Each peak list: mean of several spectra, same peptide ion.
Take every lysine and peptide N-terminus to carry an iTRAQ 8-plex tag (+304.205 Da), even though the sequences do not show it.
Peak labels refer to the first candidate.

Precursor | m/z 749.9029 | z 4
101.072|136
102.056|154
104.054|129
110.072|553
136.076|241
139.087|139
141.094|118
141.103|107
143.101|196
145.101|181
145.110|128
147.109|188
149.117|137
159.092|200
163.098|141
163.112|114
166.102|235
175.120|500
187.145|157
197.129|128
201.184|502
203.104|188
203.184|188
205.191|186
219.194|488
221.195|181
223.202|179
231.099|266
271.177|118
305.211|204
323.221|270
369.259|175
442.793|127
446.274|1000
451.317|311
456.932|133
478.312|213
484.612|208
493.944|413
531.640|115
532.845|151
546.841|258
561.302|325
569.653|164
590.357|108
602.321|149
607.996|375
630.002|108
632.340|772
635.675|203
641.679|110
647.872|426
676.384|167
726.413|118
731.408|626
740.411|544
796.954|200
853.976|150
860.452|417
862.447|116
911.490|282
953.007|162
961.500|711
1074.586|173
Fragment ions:
ion	m/z
y1 +R	175.120
y4 +GTL	446.274
y5 +D	561.302
y6 +A	632.340
y7 +V	731.408
y8 +E	860.452
y9 +T	961.500
y10 +L	1074.586
b1++ +K	369.259
b2++ +F	442.793
b3++ +A	478.312
b4++ +H	546.841
b5++ +S	590.357
b6++ +N(+0.98)	647.872
b7++ +G	676.384
b8++ +Q	740.411
b8+++	493.944
b9++ +L	796.954
b9+++	531.640
b10++ +N	853.976
b10+++	569.653
b11++ +D	911.490
b11+++	607.996
b12+++ +T	641.679
y2-NH3	271.177
b12-H2O++	953.007
int TE-CO	203.104
int TE	231.099
imm. Q	101.072
imm. E	102.056
imm. H	110.072
tag ion	305.211
Proposed sequence: KFAHSN(+0.98)GQLNDTLTEVADGTLR
Posterior probability: 99%
Molecular formula: C115[13C]14H210N36[15N]2O43
Calculated monoisotopic mass: 2995.5824 Da
Explained intensity: 63%
Source protein: NADPH:quinone oxidoreductase MdaB (mdaB, P0AEY5)

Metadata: Taxon: Escherichia coli. Method used for fragmentation: HCD.